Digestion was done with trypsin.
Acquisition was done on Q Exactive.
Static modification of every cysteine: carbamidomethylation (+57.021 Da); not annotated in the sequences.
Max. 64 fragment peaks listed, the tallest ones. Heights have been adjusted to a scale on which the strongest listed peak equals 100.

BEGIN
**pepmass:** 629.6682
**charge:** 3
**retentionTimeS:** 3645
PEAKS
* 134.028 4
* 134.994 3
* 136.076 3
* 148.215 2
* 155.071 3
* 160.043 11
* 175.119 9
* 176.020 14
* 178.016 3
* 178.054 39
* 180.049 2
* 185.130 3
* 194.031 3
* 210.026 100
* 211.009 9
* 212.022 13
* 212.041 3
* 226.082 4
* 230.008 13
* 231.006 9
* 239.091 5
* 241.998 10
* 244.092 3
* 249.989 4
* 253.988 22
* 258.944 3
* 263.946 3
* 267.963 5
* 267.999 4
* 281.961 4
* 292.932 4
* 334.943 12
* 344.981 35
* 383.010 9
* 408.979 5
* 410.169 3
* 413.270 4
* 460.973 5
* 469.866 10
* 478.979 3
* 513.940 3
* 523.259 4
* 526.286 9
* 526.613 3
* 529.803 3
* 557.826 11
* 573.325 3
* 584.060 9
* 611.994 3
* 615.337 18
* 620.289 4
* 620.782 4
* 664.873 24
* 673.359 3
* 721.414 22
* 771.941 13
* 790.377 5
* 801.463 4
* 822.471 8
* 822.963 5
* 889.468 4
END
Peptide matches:
1) ENTTIVDGAGKKAEIQGR (confidence 99%)
Formula: C78H135N25O29
Monoisotopic mass: 1885.9858 Da
Share of listed intensity explained: 21%
Bonds covered: 9 of 17
Measured neutral mass: 1885.983 Da
Order not shown by the fragments: E1-N2, G8-K11, A13-G17
Marked peaks:
- 175.12: y(1)
- 673.36: y(6)
- 801.46: y(7)
- 557.83: y(11)^2
- 615.34: y(12)^2
- 664.87: y(13)^2
- 721.41: y(14)^2
- 771.94: y(15)^2
- 822.47: y(16)^2
- 244.09: b(2)
- 226.08: b(2)-18